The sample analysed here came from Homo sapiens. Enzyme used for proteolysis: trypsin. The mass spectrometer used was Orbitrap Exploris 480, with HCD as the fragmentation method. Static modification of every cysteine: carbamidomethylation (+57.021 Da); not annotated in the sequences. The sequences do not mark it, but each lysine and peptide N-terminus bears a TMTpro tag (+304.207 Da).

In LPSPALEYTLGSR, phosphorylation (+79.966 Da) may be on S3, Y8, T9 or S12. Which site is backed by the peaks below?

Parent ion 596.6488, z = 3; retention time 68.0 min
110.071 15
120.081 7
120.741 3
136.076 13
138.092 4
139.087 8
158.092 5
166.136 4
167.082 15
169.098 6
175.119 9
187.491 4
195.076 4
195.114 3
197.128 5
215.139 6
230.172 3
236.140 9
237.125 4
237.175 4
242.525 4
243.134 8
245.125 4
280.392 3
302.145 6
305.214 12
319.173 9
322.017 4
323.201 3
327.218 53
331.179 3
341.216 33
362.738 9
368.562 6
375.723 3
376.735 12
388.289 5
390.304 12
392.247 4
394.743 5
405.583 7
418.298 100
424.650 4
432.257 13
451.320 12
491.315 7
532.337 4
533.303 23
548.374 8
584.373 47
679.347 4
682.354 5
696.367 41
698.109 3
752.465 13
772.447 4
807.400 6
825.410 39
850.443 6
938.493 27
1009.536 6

The modified residue is S3: LPS[+79.9663]PALEYTLGSR. Ion evidence (y6 at 696.367, y7 at 825.410 and y8 at 938.493) fits S3, not Y8. Localization to S3 is in line with y6 at 696.367, y7 at 825.410 and y8 at 938.493; localization to T9 is not. The modification must be on S3, not on S12, to fit y6 at 696.367, y7 at 825.410 and y8 at 938.493.

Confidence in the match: 0.99
Peak assignments:
mz,ion
136.076,imm(Y)
158.092,y1-NH3
169.098,internal PA
175.119,y1
197.128,internal TL-H2O
215.139,internal TL
243.134,internal LE
245.125,y2-NH3
302.145,y3-NH3
305.214,whole tag
319.173,y3
390.304,a1
418.298,b1
432.257,y4
533.303,y5
584.373,b3-H3PO4
679.347,y6-NH3
682.354,b3
696.367,y6
752.465,b5-H3PO4
807.400,y7-H2O
825.410,y7
850.443,b5
938.493,y8
1009.536,y9